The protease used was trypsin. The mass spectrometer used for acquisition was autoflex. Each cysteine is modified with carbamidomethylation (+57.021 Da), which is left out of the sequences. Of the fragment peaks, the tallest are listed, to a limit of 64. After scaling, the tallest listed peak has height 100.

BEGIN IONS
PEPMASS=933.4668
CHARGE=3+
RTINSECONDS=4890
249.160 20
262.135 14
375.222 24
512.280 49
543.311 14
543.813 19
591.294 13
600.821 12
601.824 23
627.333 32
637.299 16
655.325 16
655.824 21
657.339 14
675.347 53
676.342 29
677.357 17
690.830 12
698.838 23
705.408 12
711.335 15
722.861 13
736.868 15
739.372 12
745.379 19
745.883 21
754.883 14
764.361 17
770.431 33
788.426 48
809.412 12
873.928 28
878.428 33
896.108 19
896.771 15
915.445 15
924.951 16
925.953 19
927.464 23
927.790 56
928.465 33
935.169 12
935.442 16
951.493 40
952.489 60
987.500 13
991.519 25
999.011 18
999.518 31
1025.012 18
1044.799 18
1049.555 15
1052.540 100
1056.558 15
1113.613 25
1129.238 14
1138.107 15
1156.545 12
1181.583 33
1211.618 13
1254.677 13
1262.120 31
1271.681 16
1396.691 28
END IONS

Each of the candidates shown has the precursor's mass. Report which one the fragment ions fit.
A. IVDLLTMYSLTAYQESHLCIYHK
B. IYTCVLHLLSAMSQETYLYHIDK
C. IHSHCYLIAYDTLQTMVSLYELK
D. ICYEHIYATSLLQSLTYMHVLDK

Candidate B. Series b and y, matched ions: 0 for A, 21 for B, 1 for C and 2 for D.

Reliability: 99%
Assigned peaks:
a2+	249.160
y2+	262.135
y3+	375.222
y4+	512.280
y9++	591.294
b10++	600.821
b11-H2O++	627.333
b5+	637.299
y10++	655.325
y10++ 13C	655.824
y5-H2O+	657.339
y5+	675.347
y11++	698.838
b13++	745.379
b13++ 13C	745.883
y12++	764.361
y6-H2O+	770.431
y6+	788.426
b14++	809.412
b15++	873.928
b16-H2O++	915.445
p-H2O+++	927.464
p-NH3+++	927.790
y7+	951.493
y17++	1025.012
y8+	1052.540
b9+	1113.613
y9+	1181.583
b11+	1271.681
y11+	1396.691